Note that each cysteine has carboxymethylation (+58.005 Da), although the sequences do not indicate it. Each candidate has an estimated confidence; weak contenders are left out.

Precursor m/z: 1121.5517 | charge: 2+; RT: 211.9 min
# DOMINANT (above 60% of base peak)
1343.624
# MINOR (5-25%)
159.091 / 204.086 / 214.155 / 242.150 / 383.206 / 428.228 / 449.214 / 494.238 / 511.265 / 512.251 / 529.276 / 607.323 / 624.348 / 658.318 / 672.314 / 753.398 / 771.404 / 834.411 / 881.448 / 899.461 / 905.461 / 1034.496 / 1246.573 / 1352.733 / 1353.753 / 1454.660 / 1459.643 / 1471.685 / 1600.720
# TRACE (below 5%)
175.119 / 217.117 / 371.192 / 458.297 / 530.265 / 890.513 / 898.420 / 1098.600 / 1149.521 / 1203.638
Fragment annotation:
1343.624: y(13)
242.150: b(2)
159.091: immonium W
1454.660: y(14)-NH3
1246.573: y(12)
1034.496: y(10)
1600.720: y(15)
512.251: b(4)-NH3
529.276: b(4)
214.155: a(2)
1471.685: y(14)
511.265: b(4)-H2O
672.314: y(13)^2
771.404: b(6)
881.448: b(7)-H2O
624.348: b(5)-H2O
428.228: b(3)
899.461: b(7)
449.214: y(3)
834.411: y(8)
753.398: b(6)-H2O
371.192: int(LEQ)
530.265: int(WTLE)
1149.521: y(11)
175.119: y(1)
Hits:
* QIWTLEQPPDEAGSAAVCLR, probability 0.90
Elemental formula: C97H152N26O33S
Theoretical neutral mass: 2241.0736 Da
Intensity explained: 75%
Cleavages seen: 12 of 19
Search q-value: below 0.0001
Neutral mass: 2241.089 Da
Order not shown by the fragments: Q1-I2, E11-A12, G13-V17, C18-L19

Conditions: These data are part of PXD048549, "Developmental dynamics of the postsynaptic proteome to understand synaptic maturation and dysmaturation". Species in the dataset: Callithrix jacchus and Mus musculus. Postsynaptic density purified by differential and sucrose gradient centrifugation; reduction, carboxymethylation, desalting, trypsin digestion; nano-LC C18 250 min gradient on Q Exactive HF-X, positive mode, top-10 data-dependent acquisition, label-free quantification. Conditions of this sample: health: normal; time: adult; extract: postsynaptic density fraction. For digestion, trypsin was used. Measured on Q Exactive HF-X (HCD).